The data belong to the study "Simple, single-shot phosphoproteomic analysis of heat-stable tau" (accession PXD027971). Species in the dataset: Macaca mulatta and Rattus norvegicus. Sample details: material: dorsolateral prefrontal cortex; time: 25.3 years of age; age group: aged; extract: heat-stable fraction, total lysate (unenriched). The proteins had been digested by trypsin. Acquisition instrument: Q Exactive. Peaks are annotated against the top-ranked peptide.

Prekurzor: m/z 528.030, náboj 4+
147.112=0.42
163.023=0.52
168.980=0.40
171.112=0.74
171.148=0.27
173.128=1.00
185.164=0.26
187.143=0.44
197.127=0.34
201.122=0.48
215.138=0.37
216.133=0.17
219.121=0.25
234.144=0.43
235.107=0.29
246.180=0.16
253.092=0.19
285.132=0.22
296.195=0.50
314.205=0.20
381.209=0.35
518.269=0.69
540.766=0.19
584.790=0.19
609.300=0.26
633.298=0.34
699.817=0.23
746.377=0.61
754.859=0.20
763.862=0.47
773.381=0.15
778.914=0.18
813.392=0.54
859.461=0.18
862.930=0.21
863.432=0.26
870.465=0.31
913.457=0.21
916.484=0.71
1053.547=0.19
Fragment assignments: 147.112 is y1 | 171.112 is b2 | 173.128 is TV-CO internal | 187.143 is LT-CO internal | 197.127 is LT-H2O internal | 201.122 is TV internal | 215.138 is LT internal | 216.133 is y2-H2O | 234.144 is y2 | 235.107 is FS internal | 253.092 is DH internal | 285.132 is HF internal | 296.195 is VLT-H2O internal | 314.205 is VLT internal | 381.209 is y3 | 518.269 is y4 | 584.790 is y10²⁺ | 609.300 is y16³⁺ | 633.298 is y5 | 699.817 is y12²⁺ | 746.377 is y6 | 754.859 is y13-H2O²⁺ | 763.862 is y13²⁺ | 813.392 is y14²⁺ | 859.461 is y7 | 862.930 is y15²⁺ | 863.432 is y15²⁺ 13C | 913.457 is y16²⁺ | 916.484 is y8 | 1053.547 is y9
Best hit: AVLTVVKDDDHGILDHFSK
ID confidence: 0.99
Mods: none
Chemical formula: C94H149N25O30
Calculated mass: 2108.0902 Da
Precursor neutral mass: 2108.091 Da